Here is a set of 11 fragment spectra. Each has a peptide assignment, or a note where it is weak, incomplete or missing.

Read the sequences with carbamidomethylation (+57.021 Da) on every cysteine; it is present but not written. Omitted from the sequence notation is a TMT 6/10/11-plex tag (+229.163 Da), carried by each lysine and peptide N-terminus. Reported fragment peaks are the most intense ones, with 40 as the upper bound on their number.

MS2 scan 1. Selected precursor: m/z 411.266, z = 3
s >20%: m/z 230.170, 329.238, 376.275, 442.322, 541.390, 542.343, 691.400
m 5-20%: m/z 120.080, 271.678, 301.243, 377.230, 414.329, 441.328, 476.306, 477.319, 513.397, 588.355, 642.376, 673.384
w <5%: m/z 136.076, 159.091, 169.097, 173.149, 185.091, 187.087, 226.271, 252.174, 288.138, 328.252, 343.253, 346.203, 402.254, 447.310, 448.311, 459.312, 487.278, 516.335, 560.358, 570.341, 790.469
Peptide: VIVMT[Dehydrated]TK (confidence 80%) or VIVMTT[Dehydrated]K (confidence 5%)
These differ only in where the modification sits.
Organism: Homo sapiens
Ion assignments for the leading candidate: y1 (376.275), y2 (477.319), y3 (560.358), y4 (691.400), y4^2 (346.203), y5 (790.469), b1 (329.238), b2 (442.322), b3 (541.390), y2-H2O (459.312), y3-H2O (542.343), y3-H2O^2 (271.678), y4-H2O (673.384), a1 (301.243), a2 (414.329), a3 (513.397), int T[Dehydrated]T (185.091), tag ion (230.170)

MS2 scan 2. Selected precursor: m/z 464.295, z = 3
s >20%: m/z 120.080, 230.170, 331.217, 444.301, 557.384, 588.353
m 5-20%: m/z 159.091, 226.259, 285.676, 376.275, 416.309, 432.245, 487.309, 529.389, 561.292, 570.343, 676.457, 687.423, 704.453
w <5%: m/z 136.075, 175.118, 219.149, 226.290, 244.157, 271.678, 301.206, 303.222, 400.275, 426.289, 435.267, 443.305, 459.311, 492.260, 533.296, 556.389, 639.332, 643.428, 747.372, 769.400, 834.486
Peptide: TIIFVET[Dehydrated]K (confidence 80%) or TIIFVE[Dehydrated]TK (confidence 10%)
These differ only in where the modification sits.
Organism: Homo sapiens
Ion assignments for the leading candidate: y1 (376.275), y2 (459.311), y3 (588.353), y4 (687.423), y5 (834.486), b1 (331.217), b2 (444.301), b3 (557.384), b4 (704.453), y3-H2O (570.343), y3-H2O^2 (285.676), b2-H2O (426.289), a1 (303.222), a2 (416.309), a3 (529.389), a4 (676.457), immonium F (120.080), tag ion (230.170)

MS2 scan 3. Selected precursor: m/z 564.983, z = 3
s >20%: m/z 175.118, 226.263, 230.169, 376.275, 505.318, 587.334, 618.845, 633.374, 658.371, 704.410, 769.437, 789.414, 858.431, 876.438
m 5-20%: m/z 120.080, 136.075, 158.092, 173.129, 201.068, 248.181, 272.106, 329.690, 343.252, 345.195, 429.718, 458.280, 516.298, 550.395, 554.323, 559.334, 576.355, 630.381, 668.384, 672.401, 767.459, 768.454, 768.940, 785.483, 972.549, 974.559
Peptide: AASGAAMSLAGAEK (confidence 99%)
Modified residues: only the fixed ones; Cleavages seen: 10 of 13; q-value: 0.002; Organism: Homo sapiens
Ion assignments: y1 (376.275), y2 (505.318), y3 (576.355), y4 (633.374), y5 (704.410), b4 (516.298), b5 (587.334), b6 (658.371), b7 (789.414), b8 (876.438), b8-H2O (858.431), a6 (630.381), tag ion (230.169)

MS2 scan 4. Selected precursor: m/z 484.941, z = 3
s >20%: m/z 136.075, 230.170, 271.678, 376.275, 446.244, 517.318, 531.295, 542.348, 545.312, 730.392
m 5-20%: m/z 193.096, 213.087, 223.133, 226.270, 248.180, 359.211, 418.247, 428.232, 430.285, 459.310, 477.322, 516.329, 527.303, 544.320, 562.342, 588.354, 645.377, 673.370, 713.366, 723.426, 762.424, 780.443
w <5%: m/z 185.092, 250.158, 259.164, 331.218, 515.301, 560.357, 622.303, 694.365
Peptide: ESVQGYT[Dehydrated]TK (confidence 75%) or ESVQGYTT[Dehydrated]K (confidence 15%)
These differ only in where the modification sits.
Organism: Homo sapiens
Ion assignments for the leading candidate: y1 (376.275), y2 (477.322), y3 (560.357), y4 (723.426), y5 (780.443), b1 (359.211), b2 (446.244), b3 (545.312), b4 (673.370), b5 (730.392), y2-H2O (459.310), y3-H2O (542.348), y3-H2O^2 (271.678), b2-H2O (428.232), b3-H2O (527.303), b5-NH3 (713.366), a1 (331.218), a2 (418.247), a3 (517.318), a4 (645.377), int T[Dehydrated]T (185.092), immonium Y (136.075), tag ion (230.170)

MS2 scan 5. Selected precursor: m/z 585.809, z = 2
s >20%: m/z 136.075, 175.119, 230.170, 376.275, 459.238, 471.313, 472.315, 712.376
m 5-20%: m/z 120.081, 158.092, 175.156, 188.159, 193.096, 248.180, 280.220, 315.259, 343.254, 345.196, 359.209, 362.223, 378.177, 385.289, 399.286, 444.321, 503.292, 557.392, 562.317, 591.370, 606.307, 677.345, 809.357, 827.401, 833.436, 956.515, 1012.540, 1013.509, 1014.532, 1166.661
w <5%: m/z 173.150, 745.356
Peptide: NN[Deamidated]FAVGYR (confidence 70%) or N[Deamidated]NFAVGYR (confidence 25%)
These differ only in where the modification sits.
Organism: Homo sapiens
Ion assignments for the leading candidate: y1 (175.119), y6 (712.376), y7 (827.401), b2 (459.238), b3 (606.307), b4 (677.345), b6 (833.436), y1-NH3 (158.092), y3-NH3 (378.177), immonium F (120.081), immonium Y (136.075), tag ion (230.170)

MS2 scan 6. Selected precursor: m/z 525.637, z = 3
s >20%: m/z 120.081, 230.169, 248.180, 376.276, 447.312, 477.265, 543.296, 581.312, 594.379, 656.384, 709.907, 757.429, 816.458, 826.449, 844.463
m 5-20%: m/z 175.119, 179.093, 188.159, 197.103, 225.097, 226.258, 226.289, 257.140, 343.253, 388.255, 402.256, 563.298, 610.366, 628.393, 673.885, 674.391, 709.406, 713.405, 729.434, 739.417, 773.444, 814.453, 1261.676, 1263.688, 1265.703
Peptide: Q[Ammonia-loss]TTITSHFAK (confidence 70%)
Ion assignments: y1 (376.276), y2 (447.312), y3 (594.379), b3 (543.296), b4 (656.384), b5 (757.429), b6 (844.463), b5-H2O (739.417), b6-H2O (826.449), a5 (729.434), int SH-CO (197.103), int SH (225.097), immonium F (120.081), tag ion (230.169)

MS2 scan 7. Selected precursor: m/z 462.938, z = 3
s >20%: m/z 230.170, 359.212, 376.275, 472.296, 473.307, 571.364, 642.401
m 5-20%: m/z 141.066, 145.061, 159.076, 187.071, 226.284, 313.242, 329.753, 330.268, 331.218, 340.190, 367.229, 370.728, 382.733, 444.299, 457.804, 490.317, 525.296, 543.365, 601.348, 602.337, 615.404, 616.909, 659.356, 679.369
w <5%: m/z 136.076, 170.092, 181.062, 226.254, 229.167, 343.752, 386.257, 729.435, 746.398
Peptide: ELVAS[Dehydrated]GENK (confidence 45%) or ELVASGE[Dehydrated]NK (confidence 40%)
These differ only in where the modification sits.
Organism: Homo sapiens
Ion assignments for the leading candidate: y1 (376.275), y2 (490.317), b1 (359.212), b2 (472.296), b3 (571.364), b4 (642.401), y3-H2O (601.348), y3-NH3 (602.337), y4-NH3 (659.356), a1 (331.218), a2 (444.299), a3 (543.365), int AS[Dehydrated] (141.066), int GE-CO (159.076), int GE (187.071), tag ion (230.170)

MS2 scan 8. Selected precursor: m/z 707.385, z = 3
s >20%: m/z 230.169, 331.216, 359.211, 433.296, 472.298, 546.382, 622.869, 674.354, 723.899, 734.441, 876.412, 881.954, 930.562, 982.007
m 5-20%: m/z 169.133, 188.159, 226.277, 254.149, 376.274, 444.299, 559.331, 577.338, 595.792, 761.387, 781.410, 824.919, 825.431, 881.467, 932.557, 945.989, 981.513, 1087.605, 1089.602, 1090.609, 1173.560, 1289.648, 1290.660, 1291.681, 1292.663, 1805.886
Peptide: EISN[Deamidated]SDGTRPVGMLGK (confidence 99%)
Modified residues: deamidation on N4; Cleavages seen: 11 of 15; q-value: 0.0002; Organism: Homo sapiens
Ion assignments: y1 (376.274), y2 (433.296), y3 (546.382), y5 (734.441), y7 (930.562), y10^2 (622.869), y12^2 (723.899), y13^2 (781.410), y15^2 (881.467), b1 (359.211), b2 (472.298), b3 (559.331), b4 (674.354), b5 (761.387), b6 (876.412), b9^2 (595.792), b9-NH3 (1173.560), a1 (331.216), a2 (444.299), int PVG (254.149), tag ion (230.169)

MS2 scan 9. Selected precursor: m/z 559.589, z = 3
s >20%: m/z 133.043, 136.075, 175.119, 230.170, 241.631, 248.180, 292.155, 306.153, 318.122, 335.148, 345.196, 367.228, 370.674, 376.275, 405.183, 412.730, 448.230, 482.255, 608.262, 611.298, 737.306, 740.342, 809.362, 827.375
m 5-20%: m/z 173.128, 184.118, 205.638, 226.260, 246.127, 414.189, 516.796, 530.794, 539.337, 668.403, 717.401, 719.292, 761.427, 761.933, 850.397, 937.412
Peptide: HDEESLECLCR (confidence 99%)
Modified residues: only the fixed ones; Cleavages seen: 10 of 10; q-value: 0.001
Ion assignments: y1 (175.119), y2 (335.148), y3 (448.230), y4 (608.262), y5 (737.306), y6 (850.397), y7 (937.412), b1 (367.228), b1^2 (184.118), b2 (482.255), b2^2 (241.631), b3 (611.298), b3^2 (306.153), b4 (740.342), b4^2 (370.674), b5 (827.375), b5^2 (414.189), y2-NH3 (318.122), y5-H2O (719.292), b5-H2O (809.362), b5-H2O^2 (405.183), immonium C(cam) (133.043), tag ion (230.170)

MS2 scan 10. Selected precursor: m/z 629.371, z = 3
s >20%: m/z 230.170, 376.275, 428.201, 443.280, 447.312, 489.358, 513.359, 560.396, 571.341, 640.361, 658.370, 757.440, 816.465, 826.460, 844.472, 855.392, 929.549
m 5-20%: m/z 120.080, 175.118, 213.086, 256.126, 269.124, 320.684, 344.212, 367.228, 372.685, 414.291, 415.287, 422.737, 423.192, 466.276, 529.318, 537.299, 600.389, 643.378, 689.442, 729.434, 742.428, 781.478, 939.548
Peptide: NVQSVSIIDTE[Dehydrated]LK (confidence 40%) or NVQSVSIIDT[Dehydrated]ELK (confidence 35%) or NVQSVSIID[Dehydrated]TELK (confidence 15%)
These differ only in where the modification sits.
Organism: Homo sapiens
Ion assignments for the leading candidate: y1 (376.275), y2 (489.358), y3 (600.389), y5 (816.465), y6 (929.549), b1 (344.212), b2 (443.280), b3 (571.341), b4 (658.370), b5 (757.440), b6 (844.472), b4-H2O (640.361), b6-H2O (826.460), b7-H2O (939.548), a2 (415.287), int TE[Dehydrated] (213.086), tag ion (230.170)

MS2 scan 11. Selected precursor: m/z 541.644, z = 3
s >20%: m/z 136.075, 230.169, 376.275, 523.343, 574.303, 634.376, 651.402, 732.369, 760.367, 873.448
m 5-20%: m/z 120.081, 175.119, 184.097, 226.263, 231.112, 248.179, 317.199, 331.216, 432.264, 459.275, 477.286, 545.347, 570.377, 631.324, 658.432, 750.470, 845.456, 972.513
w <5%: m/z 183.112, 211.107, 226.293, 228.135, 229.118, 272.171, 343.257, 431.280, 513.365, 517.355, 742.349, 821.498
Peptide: TQN[Deamidated]GEIVQFK (confidence 99%)
Modified residues: deamidation on N3; Cleavages seen: 9 of 9; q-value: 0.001; Organism: Homo sapiens
Ion assignments: y1 (376.275), y2 (523.343), y3 (651.402), y4 (750.470), b1 (331.216), b2 (459.275), b3 (574.303), b4 (631.324), b5 (760.367), b6 (873.448), b7 (972.513), y3-NH3 (634.376), b5-H2O (742.349), a2 (431.280), a5 (732.369), a6 (845.456), int VQ (228.135), immonium F (120.081), tag ion (230.169)

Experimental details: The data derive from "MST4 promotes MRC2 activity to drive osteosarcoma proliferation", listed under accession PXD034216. organism=Homo sapiens. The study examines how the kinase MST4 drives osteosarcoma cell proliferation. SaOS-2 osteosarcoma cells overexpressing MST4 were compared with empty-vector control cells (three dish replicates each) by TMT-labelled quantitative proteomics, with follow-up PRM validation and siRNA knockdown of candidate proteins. The sample: strain: SaOS-2; material: osteosarcoma cells; tmt mix: MST4 overexpression and empty vector control, three replicates each. The protein sample was treated with trypsin for digestion. Precursors were fragmented using HCD; instrument: Orbitrap Fusion.